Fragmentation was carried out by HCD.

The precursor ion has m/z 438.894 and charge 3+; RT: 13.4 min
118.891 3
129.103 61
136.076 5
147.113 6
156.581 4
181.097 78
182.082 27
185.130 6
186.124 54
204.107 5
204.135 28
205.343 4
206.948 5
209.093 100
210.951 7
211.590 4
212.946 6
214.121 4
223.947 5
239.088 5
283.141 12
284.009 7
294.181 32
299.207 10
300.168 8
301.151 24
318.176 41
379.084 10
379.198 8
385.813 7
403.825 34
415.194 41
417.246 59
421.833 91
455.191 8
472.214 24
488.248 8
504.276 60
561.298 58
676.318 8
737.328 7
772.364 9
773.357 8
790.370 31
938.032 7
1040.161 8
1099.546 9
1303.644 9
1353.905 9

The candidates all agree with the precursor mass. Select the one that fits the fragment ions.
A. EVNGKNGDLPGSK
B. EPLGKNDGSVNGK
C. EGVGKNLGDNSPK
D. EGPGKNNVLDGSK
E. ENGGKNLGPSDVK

B, EPLGKNDGSVNGK. b and y ions that find a matching peak: 1 for A, 9 for B, 1 for C, 1 for D and 1 for E.

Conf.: 0.99
Labelled peaks:
| m/z | ion |
|---|---|
| 147.11 | y1 +K |
| 204.14 | y2 +G |
| 318.18 | y3 +N |
| 417.25 | y4 +V |
| 504.28 | y5 +S |
| 561.30 | y6 +G |
| 676.32 | y7 +D |
| 790.37 | y8 +N |
| 488.25 | y10 2+ +GK |
| 129.10 | y1-H2O |
| 186.12 | y2-H2O |
| 300.17 | y3-H2O |
| 301.15 | y3-NH3 |
| 772.36 | y8-H2O |
| 209.09 | b2-H2O |
| 379.20 | b4-H2O |
| 214.12 | internal VN |
| 299.21 | internal LGK |
| 415.19 | internal GKND |